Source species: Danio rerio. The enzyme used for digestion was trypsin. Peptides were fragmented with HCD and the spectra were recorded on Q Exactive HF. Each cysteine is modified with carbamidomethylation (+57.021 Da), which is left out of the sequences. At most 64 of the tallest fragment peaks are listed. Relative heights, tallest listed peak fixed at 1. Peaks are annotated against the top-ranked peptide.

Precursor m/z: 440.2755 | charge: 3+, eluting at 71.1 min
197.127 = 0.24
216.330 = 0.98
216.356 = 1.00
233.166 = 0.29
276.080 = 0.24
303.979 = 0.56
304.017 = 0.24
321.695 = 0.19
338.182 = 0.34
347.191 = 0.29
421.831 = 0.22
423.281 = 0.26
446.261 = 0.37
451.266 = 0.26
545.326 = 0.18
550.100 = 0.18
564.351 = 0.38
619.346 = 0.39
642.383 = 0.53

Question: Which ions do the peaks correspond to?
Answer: y3 +AEK (347.191), y4 +V (446.261), y5 +V (545.326), y6 +P (642.383), y6^2 (321.695), b3 +ISH (338.182), b4 +L (451.266), b5 +I (564.351)

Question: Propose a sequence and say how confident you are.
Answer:
1. ISHLILPVVAEK: near certain, 99%